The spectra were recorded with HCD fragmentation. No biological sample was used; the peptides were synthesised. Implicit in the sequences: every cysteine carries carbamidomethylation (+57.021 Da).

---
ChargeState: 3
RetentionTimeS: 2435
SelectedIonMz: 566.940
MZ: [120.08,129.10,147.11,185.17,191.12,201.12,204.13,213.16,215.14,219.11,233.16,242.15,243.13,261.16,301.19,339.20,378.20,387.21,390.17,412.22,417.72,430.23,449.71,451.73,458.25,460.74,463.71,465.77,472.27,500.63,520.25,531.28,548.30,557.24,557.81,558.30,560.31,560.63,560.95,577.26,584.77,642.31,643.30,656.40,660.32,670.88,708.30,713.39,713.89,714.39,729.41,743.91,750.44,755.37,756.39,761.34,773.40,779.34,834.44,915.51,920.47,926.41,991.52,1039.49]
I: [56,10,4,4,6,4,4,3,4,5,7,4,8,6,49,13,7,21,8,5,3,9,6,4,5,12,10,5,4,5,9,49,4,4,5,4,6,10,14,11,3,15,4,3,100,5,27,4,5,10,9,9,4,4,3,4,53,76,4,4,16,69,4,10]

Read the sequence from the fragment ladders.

With m/z 566.940 and charge 3+, the precursor has a neutral mass of 1697.798 Da.

We read the y series from the C-terminus, starting from water plus a proton (19.018):
y1 147.11: +128.09 = K
y2 204.13: +57.02 = G
y3 301.19: +97.06 = P
y4 430.23: +129.04 = E
y5 531.28: +101.05 = T
y6 660.32: +129.04 = E
y7 773.40: +113.08 = L/I
y8 920.47: +147.07 = F
Step from the final y ion to the whole peptide (MH+): 778.34 = an unread stretch

b ions in order from the N-terminus, measured from a proton (1.007):
b? 577.26: +576.25 = an unread stretch
b? 708.30: +131.04 = M
b? 779.34: +71.04 = A
b? 926.41: +147.07 = F
b? 1039.49: +113.08 = L/I

From these steps alone: (576.25 Da)MAFLETEPGK. Leu and Ile weigh the same, so both are written L.

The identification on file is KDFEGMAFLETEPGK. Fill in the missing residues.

576.25 Da is KDFEG, whose residues add up to 576.254.
Whole peptide: calculated 1697.797 Da, measured 1697.798.

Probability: 99%
Peak assignments:
120.08 imm. F
129.10 y(1)-H2O
147.11 y(1)
191.12 internal AF-CO
204.13 y(2)
215.14 internal LE-CO
219.11 internal AF
233.16 internal FL-CO
243.13 internal LE
261.16 internal FL
301.19 y(3)
378.20 y(7)-H2O 2+
387.21 y(7) 2+
412.22 y(4)-H2O
430.23 y(4)
451.73 y(8)-H2O 2+
460.74 y(8) 2+
463.71 b(8) 2+
531.28 y(5)
577.26 b(5)
584.77 b(10) 2+
642.31 y(6)-H2O
660.32 y(6)
708.30 b(6)
761.34 b(7)-H2O
773.40 y(7)
779.34 b(7)
920.47 y(8)
926.41 b(8)
1039.49 b(9)